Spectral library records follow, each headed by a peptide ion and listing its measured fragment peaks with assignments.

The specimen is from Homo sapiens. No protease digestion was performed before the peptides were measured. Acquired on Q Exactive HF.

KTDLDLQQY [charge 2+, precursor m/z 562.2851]
83.6550	4	?
83.6860	11	?
83.6920	7	?
84.0450	65	imm(Q-NH3)
84.0810	59	imm(K-NH3)
86.0970	71	imm(L/I)
101.0710	61	imm(Q)
102.0560	3	?
110.0720	8	?
120.0810	16	?
129.0660	15	?
129.1030	48	?
130.7440	8	?
130.7600	19	?
130.7730	4	?
136.0760	55	imm(Y)
165.0550	30	?
182.0810	75	y1
200.1400	3	?
201.1240	4	int(DL-CO)
229.1190	8	int(DL)
230.1500	4	b2
239.1150	4	?
240.0990	17	?
242.1500	8	int(LQ)
247.1080	20	?
257.1250	5	int(QQ)
292.1290	58	y2-H2O
293.1130	64	y2-NH3
310.1390	17	y2
311.1790	3	?
341.1820	4	?
344.1450	6	int(DLD)
345.1770	10	b3
357.1760	4	int(DLQ)
358.1400	4	?
404.1440	24	?
420.1880	6	y3-H2O
421.1710	6	y3-NH3
440.2490	5	b4-H2O
445.1940	5	int(TDLD)
456.2090	4	?
457.2280	4	int(DLDL)
458.2610	15	b4
464.1080	3	?
505.8470	4	?
527.2820	6	?
546.1940	3	?
555.2770	19	b5-H2O
573.2880	100	b5
585.2870	5	?
658.3780	12	a6
668.3630	7	b6-H2O
684.3260	4	?
686.3710	78	b6
703.3980	42	?
748.3600	8	?
779.3940	5	y6
796.4160	8	b7-H2O
797.4100	13	b7-NH3
814.4300	62	b7
831.4540	5	?
925.4600	5	b8-NH3
942.4860	8	b8
Confidence in the match: 0.99

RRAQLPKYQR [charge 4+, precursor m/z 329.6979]
97.0650	2	?
100.1120	2	?
115.0870	4	?
116.0710	2	?
118.1230	5	?
129.1020	23	?
130.7400	13	?
130.7530	6	?
133.0860	2	?
136.0760	31	imm(Y)
140.1430	4	?
158.0930	2	y1-NH3
165.0910	2	?
175.1190	13	y1
178.6300	2	?
181.0980	2	?
189.9920	2	?
197.0810	2	?
216.0070	3	?
217.1220	2	?
226.1550	9	?
232.0030	9	?
233.6240	5	y3^2+
242.0230	2	?
242.6580	10	?
248.1410	2	b4-NH3^2+
255.0180	3	?
256.0020	4	?
274.0130	14	?
284.0090	26	?
284.1780	12	?
286.1510	8	y2-NH3
303.1770	27	y2
312.1090	3	?
312.1410	10	?
312.1800	6	?
313.0240	11	?
362.2250	2	?
367.2190	2	b3-NH3
387.2290	2	y9^3+
397.0650	2	?
449.2150	2	y3-NH3
466.2400	58	y3
476.2220	2	?
495.2770	6	b4-NH3
512.3040	45	b4
538.3440	2	?
580.3660	3	?
594.3340	9	y4
597.3930	98	a5
608.3610	9	b5-NH3
615.4150	2	?
625.3870	54	b5
657.3020	8	?
691.3830	12	y5
722.4410	5	b6
739.4650	29	?
850.5340	34	b7
890.6770	2	?
985.6070	35	?
1111.7090	2	?
1274.3420	2	?
1315.7650	100	prec
1334.1980	8	?
Confidence in the match: 0.99